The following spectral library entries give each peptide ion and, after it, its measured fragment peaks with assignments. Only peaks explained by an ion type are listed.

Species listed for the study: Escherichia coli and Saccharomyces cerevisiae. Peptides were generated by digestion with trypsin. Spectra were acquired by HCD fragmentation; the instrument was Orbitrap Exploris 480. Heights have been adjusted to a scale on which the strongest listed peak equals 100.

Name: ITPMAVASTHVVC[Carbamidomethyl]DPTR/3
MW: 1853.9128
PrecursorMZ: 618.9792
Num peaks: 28
175.119 50 y1
187.144 47 a2
201.106 52 internal PM-CO
215.139 35 b2
229.100 41 internal PM
242.149 7 internal AVA
300.136 41 internal PMA
373.220 100 y3
399.205 11 internal PMAV
492.243 19 y8++
496.257 7 b5-H2O
547.599 17 y15+++
547.937 27 y15+++ isotope
586.281 10 y10++
621.799 23 y11++
648.271 19 y5
671.330 26 y12++
706.858 53 y13++
747.344 61 y6
772.369 42 y14++
820.899 30 y15++
846.418 31 y7
871.410 9 y16++
983.476 35 y8
1084.509 13 y9
1171.544 26 y10
1242.584 24 y11
1412.680 10 y13
Certainty: very high

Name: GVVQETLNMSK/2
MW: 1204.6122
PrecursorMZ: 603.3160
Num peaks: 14
129.102 100 a2
130.086 14 y1-NH3
147.113 21 y1
157.098 36 b2
234.144 16 y2
256.167 16 b3
365.184 12 y3
466.729 21 y8-H2O++
479.228 33 y4
592.304 22 y5
693.358 31 y6
822.403 67 y7
933.439 35 y8-NH3
950.462 29 y8
Certainty: very high

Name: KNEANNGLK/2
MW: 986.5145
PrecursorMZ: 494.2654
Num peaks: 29
129.102 100 y1-H2O
130.087 20 y1-NH3
147.113 28 y1
226.119 11 b2-NH3
243.145 4 b2
244.092 4 internal NE
260.198 5 y2
315.131 2 internal NEA
317.218 6 y3
327.646 3 b6-NH3++
336.160 7 b6++
355.161 4 b3-NH3
356.158 4 b7-NH3++
364.669 4 b7++
372.187 3 b3
431.261 8 y4
485.259 3 precursor-H2O++
485.750 26 precursor-NH3++
540.241 4 b5-NH3
545.306 12 y5
557.272 4 b5
616.342 19 y6
727.375 6 y7-H2O
745.382 30 y7
813.421 3 a8
824.386 5 b8-NH3
841.410 9 b8
842.400 17 y8-NH3
859.427 66 y8
Certainty: very high

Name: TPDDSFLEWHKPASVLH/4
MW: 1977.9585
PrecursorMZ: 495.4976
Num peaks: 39
120.081 81 Imm-F
156.077 100 y1
159.076 7 internal AS
159.091 27 Imm-W
171.113 15 a2
185.056 6 internal DS-H2O
203.067 8 internal DS
213.087 9 internal PD
231.060 6 internal DD
251.150 10 y7+++
256.131 6 internal PAS
266.161 22 internal HK
269.160 19 y2
312.181 7 y6++
324.147 15 internal WH
328.115 24 internal PDD
376.227 6 y7++
415.147 13 internal PDDS
444.754 15 y8++
452.244 5 internal WHK
453.189 10 internal EWH
455.260 8 y4
468.282 11 internal PASVL
498.182 7 b5-H2O
516.199 19 b5
526.300 6 y5
529.279 6 y9-NH3++
537.795 16 y9++
562.213 10 internal PDDSF
593.310 11 y10-H2O++
602.315 13 y10++
623.352 53 y6
645.255 9 b6-H2O
658.859 10 y11++
663.262 7 b6
675.300 7 internal PDDSFL
733.433 7 y7-H2O
751.454 15 y7
888.506 6 y8
Certainty: very high

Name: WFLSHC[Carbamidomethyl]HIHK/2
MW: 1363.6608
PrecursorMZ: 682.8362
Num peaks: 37
120.081 17 Imm-F
129.103 25 y1-H2O
130.086 15 y1-NH3
147.113 24 y1
159.092 66 Imm-W
251.151 11 internal HI
266.161 35 y2-H2O
284.172 71 y2
298.097 8 internal HC[Carbamidomethyl]
306.160 100 a2
334.155 64 b2
397.256 12 y3
411.183 10 internal C[Carbamidomethyl]HI
416.208 8 y6++
447.239 8 b3
459.724 16 y7++
516.262 26 y8++
522.188 10 internal SHC[Carbamidomethyl]H
534.318 16 y4
548.240 12 internal HC[Carbamidomethyl]HI
580.792 8 y9-H2O++
589.799 29 y9++
609.785 7 b9++
610.284 10 b9++ isotope
673.835 8 precursor-H2O++
674.329 22 precursor-NH3++
694.344 22 y5
831.400 34 y6
900.439 7 y7-H2O
918.437 54 y7
940.431 9 a7
968.415 26 b7
1013.510 7 y8-H2O
1031.520 58 y8
1053.508 15 a8
1081.511 18 b8
1178.601 15 y9
Certainty: very high